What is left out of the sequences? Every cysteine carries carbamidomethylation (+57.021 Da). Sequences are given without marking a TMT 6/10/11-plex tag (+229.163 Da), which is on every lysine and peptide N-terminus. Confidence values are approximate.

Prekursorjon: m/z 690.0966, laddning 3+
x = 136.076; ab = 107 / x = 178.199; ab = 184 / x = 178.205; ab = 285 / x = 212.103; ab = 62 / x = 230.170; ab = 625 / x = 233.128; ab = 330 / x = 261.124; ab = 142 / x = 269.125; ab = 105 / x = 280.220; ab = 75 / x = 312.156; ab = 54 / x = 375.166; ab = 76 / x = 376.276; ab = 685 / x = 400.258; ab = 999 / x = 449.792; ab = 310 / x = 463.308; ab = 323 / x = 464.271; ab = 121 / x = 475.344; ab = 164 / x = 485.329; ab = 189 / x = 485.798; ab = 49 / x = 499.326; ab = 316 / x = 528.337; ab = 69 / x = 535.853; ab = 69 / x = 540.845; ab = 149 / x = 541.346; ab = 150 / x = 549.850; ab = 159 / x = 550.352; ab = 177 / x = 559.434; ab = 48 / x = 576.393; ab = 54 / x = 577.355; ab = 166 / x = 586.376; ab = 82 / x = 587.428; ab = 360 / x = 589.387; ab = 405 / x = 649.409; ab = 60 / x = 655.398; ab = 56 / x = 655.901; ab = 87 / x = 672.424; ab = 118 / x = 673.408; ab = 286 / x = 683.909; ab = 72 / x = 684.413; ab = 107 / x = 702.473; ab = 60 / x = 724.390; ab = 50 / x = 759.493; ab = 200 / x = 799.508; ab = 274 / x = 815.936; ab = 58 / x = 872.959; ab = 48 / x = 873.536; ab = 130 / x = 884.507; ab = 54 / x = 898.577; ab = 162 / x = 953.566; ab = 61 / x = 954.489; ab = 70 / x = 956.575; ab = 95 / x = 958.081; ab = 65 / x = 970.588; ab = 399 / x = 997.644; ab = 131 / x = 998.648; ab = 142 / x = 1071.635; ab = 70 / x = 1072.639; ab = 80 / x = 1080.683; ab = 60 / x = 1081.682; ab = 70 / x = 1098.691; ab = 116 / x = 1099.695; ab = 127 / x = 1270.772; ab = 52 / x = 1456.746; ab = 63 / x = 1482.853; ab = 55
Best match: KPDVVTPNGLNVK 99%
Formula: C85[13C]12H165N20[15N]3O25 | Monoisotopic mass: 2067.2661 Da | Precursor error: +0.9 ppm | Bonds covered: 11 of 12 | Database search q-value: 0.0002 | Precursor neutral mass: 2067.268 Da
Peak annotations: y1 +K at 376.276, y2 +V at 475.344, y3 +N at 589.387, y4 +L at 702.473, y5 +G at 759.493, y6 +N at 873.536, y7 +P at 970.588, y7++ at 485.798, y8 +T at 1071.635, b1 +K at 587.428, b3 +PD at 799.508, b3++ at 400.258, b4 +V at 898.577, b4++ at 449.792, b5 +V at 997.644, b5++ at 499.326, b6 +T at 1098.691, b6++ at 549.850, b8++ +PN at 655.398, b9++ +G at 683.909, y7-NH3 at 953.566, b6-H2O at 1080.683, b6-H2O++ at 540.845, a1 at 559.434, int(PN) at 212.103, int(PNG) at 269.125, int(PDV) at 312.156, intact tag at 230.170, b6-H2O++ M+1 at 541.346, b6++ M+1 at 550.352, b8++ M+1 at 655.901, b9++ M+1 at 684.413, b5 M+1 at 998.648, y8 M+1 at 1072.639, b6-H2O M+1 at 1081.682, b6 M+1 at 1099.695

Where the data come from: Organism of origin: Mus musculus. Experimental condition: run type: fraction series; material: liver; genotype: Hlcs floxed; time: 24 h fasted; tmt mix: eGFP-injected control and iCre-injected Hlcs liver knockout; fraction: 11. Peptides were generated by digestion with trypsin. These are HCD spectra acquired on Orbitrap Fusion Lumos.